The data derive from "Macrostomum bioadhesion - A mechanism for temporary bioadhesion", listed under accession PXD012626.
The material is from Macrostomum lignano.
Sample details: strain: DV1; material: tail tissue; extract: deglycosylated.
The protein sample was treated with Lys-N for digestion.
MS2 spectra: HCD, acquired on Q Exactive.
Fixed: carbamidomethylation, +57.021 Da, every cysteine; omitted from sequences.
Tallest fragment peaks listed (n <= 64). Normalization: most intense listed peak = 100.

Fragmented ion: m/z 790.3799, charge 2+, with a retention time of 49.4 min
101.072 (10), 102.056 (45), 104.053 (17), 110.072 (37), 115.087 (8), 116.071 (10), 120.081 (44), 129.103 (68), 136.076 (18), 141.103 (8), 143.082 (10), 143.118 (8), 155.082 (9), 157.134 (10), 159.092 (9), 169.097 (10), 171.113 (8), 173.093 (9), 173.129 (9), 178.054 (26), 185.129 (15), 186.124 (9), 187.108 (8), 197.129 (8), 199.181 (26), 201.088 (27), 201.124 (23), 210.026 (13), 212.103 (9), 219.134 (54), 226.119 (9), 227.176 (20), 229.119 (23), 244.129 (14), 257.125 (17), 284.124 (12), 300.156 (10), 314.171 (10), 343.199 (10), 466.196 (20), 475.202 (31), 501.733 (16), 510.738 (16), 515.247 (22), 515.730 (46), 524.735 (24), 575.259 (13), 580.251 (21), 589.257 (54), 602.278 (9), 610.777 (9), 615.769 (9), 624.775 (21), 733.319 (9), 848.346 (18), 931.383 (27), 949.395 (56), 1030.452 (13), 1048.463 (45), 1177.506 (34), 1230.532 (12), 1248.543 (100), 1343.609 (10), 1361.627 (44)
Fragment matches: [(1248.543, "b12"), (949.395, "b9"), (219.134, "y2"), (589.257, "b11 2+"), (515.730, "b10-H2O 2+"), (1048.463, "b10"), (102.056, "imm(E)"), (1361.627, "b13"), (1177.506, "b11"), (475.202, "b9 2+"), (201.088, "internal-EA"), (931.383, "b9-H2O"), (199.181, "internal-LI-CO"), (524.735, "b10 2+"), (229.119, "internal-VE"), (201.124, "y2-H2O"), (515.247, "b5"), (624.775, "b12 2+"), (580.251, "b11-H2O 2+"), (466.196, "b9-H2O 2+"), (227.176, "internal-LI"), (848.346, "b8"), (104.053, "imm(M)"), (185.129, "internal-AL"), (244.129, "b2"), (1030.452, "b10-H2O"), (1230.532, "b12-H2O"), (300.156, "internal-VEA"), (343.199, "b3"), (157.134, "internal-AL-CO"), (314.171, "internal-EAL"), (1343.609, "b13-H2O"), (615.769, "b12-H2O 2+"), (733.319, "b7"), (226.119, "b2-H2O"), (173.093, "internal-EA-CO"), (602.278, "b6")]
Proposed sequence: KDVGDSMDTVEALIS
ID confidence: 0.99
Other possibilities: none
Modifications: none
Molecular formula: C65H110N16O27S
Monoisotopic mass: 1578.7447 Da
Bonds covered: 11 of 14
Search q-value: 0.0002
Residues whose order the peaks leave open: K1-D2, G4-D5, I14-S15